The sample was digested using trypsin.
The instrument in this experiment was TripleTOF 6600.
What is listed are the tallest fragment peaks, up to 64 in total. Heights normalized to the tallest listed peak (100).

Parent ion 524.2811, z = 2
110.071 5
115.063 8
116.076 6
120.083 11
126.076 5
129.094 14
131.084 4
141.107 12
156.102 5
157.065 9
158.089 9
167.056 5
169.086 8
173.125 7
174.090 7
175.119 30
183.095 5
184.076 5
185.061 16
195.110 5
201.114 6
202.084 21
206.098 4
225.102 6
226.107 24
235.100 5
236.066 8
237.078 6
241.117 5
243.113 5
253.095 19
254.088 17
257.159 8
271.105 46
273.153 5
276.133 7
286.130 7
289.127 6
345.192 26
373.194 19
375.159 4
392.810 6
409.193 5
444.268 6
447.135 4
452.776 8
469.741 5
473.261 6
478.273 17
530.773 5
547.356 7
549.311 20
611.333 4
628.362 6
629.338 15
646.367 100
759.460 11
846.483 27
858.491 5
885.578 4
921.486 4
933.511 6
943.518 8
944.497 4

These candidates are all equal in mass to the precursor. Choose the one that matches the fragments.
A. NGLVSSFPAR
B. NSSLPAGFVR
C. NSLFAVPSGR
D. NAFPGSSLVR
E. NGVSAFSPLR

NSSLPAGFVR, choice B. Matched b and y fragment ions: 2 for A, 8 for B, 4 for C, 2 for D and 2 for E.

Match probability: 99%
Fragment annotation:
* 120.083 = imm. F
* 174.090 = a2
* 175.119 = y1
* 202.084 = b2
* 257.159 = y2-17
* 271.105 = b3-18
* 276.133 = internal AGF
* 478.273 = y4
* 549.311 = y5
* 629.338 = y6-17
* 646.367 = y6
* 759.460 = y7
* 846.483 = y8
* 933.511 = y9